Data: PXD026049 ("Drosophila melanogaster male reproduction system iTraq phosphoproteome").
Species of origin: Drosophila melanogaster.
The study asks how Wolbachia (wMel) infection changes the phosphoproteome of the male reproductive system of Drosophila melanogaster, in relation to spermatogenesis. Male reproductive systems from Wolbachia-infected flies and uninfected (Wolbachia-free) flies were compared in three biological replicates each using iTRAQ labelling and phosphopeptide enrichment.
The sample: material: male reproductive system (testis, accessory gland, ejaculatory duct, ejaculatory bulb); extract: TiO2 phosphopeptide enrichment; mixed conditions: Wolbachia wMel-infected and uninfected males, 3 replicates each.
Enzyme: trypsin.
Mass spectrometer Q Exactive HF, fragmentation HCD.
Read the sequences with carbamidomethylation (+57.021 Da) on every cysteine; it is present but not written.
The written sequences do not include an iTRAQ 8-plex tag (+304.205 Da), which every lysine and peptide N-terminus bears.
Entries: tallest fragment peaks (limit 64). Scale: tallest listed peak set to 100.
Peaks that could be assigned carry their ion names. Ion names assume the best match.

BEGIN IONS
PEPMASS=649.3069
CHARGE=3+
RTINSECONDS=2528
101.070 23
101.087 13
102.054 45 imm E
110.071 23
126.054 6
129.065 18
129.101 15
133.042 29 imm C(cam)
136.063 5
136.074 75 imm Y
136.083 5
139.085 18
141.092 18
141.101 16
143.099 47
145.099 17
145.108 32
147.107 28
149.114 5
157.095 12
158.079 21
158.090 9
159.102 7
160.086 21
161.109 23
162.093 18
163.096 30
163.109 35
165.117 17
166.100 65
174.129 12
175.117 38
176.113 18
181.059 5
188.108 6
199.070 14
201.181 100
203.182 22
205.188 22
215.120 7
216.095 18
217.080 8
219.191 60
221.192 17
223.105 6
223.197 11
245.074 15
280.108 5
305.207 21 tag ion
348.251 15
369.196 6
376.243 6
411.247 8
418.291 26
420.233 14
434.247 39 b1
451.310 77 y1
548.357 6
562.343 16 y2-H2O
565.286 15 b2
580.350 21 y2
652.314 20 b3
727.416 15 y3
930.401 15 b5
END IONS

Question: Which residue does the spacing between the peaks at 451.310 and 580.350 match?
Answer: Gap: 129.040 | Match: glutamate (E) | Residue mass: 129.043

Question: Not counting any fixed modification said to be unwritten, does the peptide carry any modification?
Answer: The answer is no.

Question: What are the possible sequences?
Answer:
- EMSYDECFEK | very high

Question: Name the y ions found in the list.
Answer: y1, y2 and y3.

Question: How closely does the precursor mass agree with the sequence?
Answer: A theoretical m/z of 649.3092 puts the error at -3.6 ppm.

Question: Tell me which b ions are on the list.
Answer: b1, b2, b3 and b5.